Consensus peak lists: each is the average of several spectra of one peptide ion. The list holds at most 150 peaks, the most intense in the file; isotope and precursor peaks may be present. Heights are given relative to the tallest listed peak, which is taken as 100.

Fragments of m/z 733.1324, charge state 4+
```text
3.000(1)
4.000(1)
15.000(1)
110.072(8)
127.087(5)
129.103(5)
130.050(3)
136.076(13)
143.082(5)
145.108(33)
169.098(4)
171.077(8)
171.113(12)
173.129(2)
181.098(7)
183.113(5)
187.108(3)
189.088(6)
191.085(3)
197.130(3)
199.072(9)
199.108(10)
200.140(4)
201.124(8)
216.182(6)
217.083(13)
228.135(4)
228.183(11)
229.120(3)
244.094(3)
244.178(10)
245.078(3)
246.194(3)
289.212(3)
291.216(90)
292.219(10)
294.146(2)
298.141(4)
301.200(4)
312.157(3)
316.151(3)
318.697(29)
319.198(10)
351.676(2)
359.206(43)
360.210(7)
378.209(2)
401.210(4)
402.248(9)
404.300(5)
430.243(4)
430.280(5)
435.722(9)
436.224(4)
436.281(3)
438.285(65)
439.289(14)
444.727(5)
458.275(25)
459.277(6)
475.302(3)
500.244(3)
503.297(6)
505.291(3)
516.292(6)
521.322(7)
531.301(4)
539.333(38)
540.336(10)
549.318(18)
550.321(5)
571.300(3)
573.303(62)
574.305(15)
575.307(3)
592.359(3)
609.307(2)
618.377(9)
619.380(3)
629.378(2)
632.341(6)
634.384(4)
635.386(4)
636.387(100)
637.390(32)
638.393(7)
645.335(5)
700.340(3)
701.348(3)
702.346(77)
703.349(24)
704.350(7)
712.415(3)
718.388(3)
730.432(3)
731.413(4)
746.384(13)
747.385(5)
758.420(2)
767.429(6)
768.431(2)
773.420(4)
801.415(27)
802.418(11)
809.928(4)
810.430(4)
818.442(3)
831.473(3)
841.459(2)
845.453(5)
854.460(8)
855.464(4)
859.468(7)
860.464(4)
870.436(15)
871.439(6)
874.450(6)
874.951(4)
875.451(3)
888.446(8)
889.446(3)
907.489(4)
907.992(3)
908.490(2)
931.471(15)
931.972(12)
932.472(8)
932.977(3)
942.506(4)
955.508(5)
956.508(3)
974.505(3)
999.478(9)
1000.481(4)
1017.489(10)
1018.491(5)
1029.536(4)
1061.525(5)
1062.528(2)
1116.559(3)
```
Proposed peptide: [+144.1021]-VDVDEVSEVTEK[+144.1021]ENITSMPTFK[+144.1021]
Posterior probability: 0.99
Modified residues: an iTRAQ 4-plex tag on the N-terminus, an iTRAQ 4-plex tag on K12 and an iTRAQ 4-plex tag on K22; Molecular formula: C119[13C]9H209N28[15N]3O44S; Theoretical neutral mass: 2928.5003 Da; Matched intensity: 82%; Bonds covered: 19 of 21; From protein: Thioredoxin 1 (TRX1, Q7KQL8); Protein's organism: Plasmodium falciparum; Order not fixed by the main ion series: T10-K12
Peak labels:
ion	m/z
y(4)	636.387
y(1)	291.216
b(5)	702.346
y(2)	438.285
b(4)	573.303
b(2)	359.206
y(3)	539.333
whole tag	145.108
y(4)+i	637.390
y(4)(2+)	318.697
b(6)	801.415
b(3)	458.275
b(5)+i	703.349
b(14)(2+)	931.471
b(4)+i	574.305
b(7)-18	870.436
y(2)+i	439.289
int SE	217.083
int PT-28	171.113
b(14)(2+)+i	931.972
b(6)+i	802.418
y(1)+i	292.219
int PT	199.108
y(3)+i	540.336
b(1)	244.178
b(8)	1017.489
y(4)(2+)+i	319.198
y(4)-18	618.377
int SE-18	199.072
int EK[+144.1021]	402.248
b(8)-18	999.478
int TS-18	171.077
b(14)(2+)+2i	932.472
y(6)	854.460
int VT	201.124
b(7)	888.446
int PT-18	181.098
y(3)-18	521.322
b(5)+2i	704.350
b(2)+i	360.210
y(4)+2i	638.393
b(7)-18+i	871.439
a(1)	216.182
y(5)	767.429
int K[+144.1021]EN	516.292
b(13)(2+)	874.450
b(3)+i	459.277
int TEK[+144.1021]	503.297
int TS	189.088
int TEK[+144.1021]E	632.341
y(7)	955.508
int VT-18	183.113
a(3)	430.280
b(8)+i	1018.491
int EK[+144.1021]EN	645.335
b(13)(2+)+i	874.951
int NI	228.135
b(8)-18+i	1000.481
b(12)(2+)	809.928
y(13)(2+)	907.489
int NI-28	200.140
b(12)(2+)+i	810.430
b(16)-18(2+)	1029.536
a(6)	773.420
int EVS-18	298.141
int VS-18	169.098
y(6)+i	855.464
int EN	244.094
int DE	245.078
b(13)(2+)+2i	875.451
y(13)(2+)+i	907.992
b(7)+i	889.446
y(7)+i	956.508
b(4)+2i	575.307
int EV	229.120
y(4)-18+i	619.380
int VS	187.108
int EVS	316.151
b(9)	1116.559
b(14)(2+)+3i	932.977
y(5)+i	768.431
int K[+144.1021]ENI	629.378
y(13)(2+)+2i	908.490
int VT-28	173.129

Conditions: The analysed material came from Plasmodium falciparum. The method of fragmentation was HCD.